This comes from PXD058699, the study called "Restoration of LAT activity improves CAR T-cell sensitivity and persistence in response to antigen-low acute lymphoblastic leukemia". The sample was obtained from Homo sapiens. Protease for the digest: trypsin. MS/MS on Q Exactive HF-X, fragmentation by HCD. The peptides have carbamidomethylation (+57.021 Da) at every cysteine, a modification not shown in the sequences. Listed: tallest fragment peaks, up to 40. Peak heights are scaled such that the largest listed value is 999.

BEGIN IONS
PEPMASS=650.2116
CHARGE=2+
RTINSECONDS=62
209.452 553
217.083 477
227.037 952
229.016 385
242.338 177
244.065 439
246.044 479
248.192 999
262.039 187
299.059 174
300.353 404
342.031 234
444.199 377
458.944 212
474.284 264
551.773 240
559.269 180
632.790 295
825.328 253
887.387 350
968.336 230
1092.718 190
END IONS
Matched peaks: 217.083 = b2+ | 248.192 = y2+ | 474.284 = y4+ | 825.328 = y7-H3PO4+
Candidate: SECDS(+79.97)S(+79.97)PEPK(+4.03) (confidence 70%) / S(+79.97)ECDSS(+79.97)PEPK(+4.03) (confidence 5%)
The site of the modification is ambiguous.
Measured neutral mass: 1298.409 Da